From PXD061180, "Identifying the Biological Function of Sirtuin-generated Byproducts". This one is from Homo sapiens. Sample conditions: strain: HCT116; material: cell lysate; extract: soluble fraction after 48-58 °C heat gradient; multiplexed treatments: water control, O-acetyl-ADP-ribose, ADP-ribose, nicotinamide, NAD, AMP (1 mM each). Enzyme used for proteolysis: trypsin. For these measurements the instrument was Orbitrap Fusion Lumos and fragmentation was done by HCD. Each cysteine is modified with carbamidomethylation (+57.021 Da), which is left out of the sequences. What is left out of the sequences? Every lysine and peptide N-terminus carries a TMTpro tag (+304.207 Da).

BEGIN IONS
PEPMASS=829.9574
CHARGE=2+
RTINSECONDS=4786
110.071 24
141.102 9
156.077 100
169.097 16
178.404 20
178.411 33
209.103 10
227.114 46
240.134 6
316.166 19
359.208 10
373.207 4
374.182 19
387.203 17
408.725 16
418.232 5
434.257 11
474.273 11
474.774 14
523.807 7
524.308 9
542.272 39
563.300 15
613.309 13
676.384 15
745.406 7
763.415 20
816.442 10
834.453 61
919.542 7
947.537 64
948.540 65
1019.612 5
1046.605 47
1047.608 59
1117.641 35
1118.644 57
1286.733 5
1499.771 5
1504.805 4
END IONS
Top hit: EELSALVAPAFAH
Confidence: 99%
Mods: only the fixed ones | Error: +0.1 ppm | Matched intensity: 78% | Bonds covered: 11 of 12 | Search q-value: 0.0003 | Protein: Multifunctional protein CAD (CAD, P27708) | Residues: 572-584 | Neutral mass: 1657.900 Da | Termini: one end was not made by the enzyme | Stretches of unproven order: P9-A10
Peak labels: Imm-H = 110.071, int. AP-CO = 141.102, y1 = 156.077, int. AP = 169.097, y2-H2O = 209.103, y2 = 227.114, int. APA = 240.134, int. PAF = 316.166, y3 = 374.182, int. APAF = 387.203, b1 = 434.257, y5 = 542.272, b2 = 563.300, y6 = 613.309, b3 = 676.384, b4-H2O = 745.406, b4 = 763.415, b5-H2O = 816.442, b5 = 834.453, a6 = 919.542, b6 = 947.537, b6 M+1 = 948.540, b7 = 1046.605, b7 M+1 = 1047.608, b8 = 1117.641